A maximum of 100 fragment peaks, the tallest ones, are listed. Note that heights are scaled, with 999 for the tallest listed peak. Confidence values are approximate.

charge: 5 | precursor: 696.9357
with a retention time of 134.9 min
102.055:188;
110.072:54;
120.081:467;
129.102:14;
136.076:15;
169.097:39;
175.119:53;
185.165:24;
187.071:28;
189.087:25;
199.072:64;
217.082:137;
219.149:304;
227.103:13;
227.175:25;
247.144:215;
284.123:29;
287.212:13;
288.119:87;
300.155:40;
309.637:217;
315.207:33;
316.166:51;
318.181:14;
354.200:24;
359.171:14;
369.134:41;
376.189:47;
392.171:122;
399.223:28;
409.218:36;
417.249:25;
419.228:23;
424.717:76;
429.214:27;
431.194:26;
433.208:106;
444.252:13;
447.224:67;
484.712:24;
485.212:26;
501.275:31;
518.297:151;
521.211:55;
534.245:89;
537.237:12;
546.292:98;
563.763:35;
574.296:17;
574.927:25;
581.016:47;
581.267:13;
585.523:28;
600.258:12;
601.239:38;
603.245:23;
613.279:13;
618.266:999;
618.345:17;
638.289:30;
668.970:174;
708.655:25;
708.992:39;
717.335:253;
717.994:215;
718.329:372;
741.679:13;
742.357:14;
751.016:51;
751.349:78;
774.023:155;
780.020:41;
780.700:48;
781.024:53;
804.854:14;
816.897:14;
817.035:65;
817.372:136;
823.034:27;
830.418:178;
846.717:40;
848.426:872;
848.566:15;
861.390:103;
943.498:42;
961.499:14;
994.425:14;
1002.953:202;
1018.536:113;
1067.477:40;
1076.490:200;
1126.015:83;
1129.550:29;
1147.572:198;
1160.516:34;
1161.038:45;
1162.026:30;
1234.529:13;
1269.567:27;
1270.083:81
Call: C[Carbamidomethyl]AHPHHEVVPFHC[Carbamidomethyl]LPGEFVSEALLVPEGC[Carbamidomethyl]R, secure, 99%
Molecular formula: C154H230N44O43S3 | Error: +2.7 ppm | Intensity explained: 65% | Cleavages seen: 18 of 29 | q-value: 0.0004 | Observed mass: 3479.642 Da | Order not fixed by the main ion series: C1-H3, P4-H5, H6-V8, P10-C13, P15-E17, G28-C29
Assigned peaks: 102.055 = imm(E), 110.072 = imm(H), 120.081 = imm(F), 175.119 = y1, 187.071 = internal GE, 189.087 = internal SE-CO, 199.072 = internal SE-H2O, 217.082 = internal SE, 219.149 = internal FV-CO, 227.103 = internal PE, 227.175 = internal LL, 247.144 = internal FV, 284.123 = internal PGE, 288.119 = internal SEA, 309.637 = y5^2, 359.171 = y6^2, 369.134 = b3, 376.189 = internal EFV, 392.171 = y3, 431.194 = internal PGEF, 433.208 = internal GEFV, 484.712 = b8^2, 485.212 = b8^2+i, 521.211 = y4, 534.245 = b9^2, 600.258 = y5-H2O, 601.239 = y5-NH3, 603.245 = b5, 618.266 = y5, 668.970 = b17^3, 717.335 = y6, 717.994 = b18^3, 718.329 = b18^3+i, 751.016 = b19^3, 751.349 = b19^3+i, 780.020 = b20^3, 804.854 = b13^2, 823.034 = b21^3, 830.418 = y7, 846.717 = b22^3, 861.390 = b14^2, 943.498 = y8, 1002.953 = b17^2, 1067.477 = b9, 1076.490 = b18^2, 1126.015 = b19^2, 1160.516 = b20-H2O^2, 1269.567 = b22^2

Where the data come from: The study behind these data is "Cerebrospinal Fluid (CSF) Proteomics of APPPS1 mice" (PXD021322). Species of origin: Mus musculus. The study explores proteome changes in the cerebrospinal fluid of APPPS1 transgenic mice, a model of β-amyloidosis, across age and disease. The aim is to relate cerebrospinal fluid protein changes to disease-state microglia signatures. Digestion protease: trypsin. Acquisition details: instrument Q Exactive, fragmentation HCD.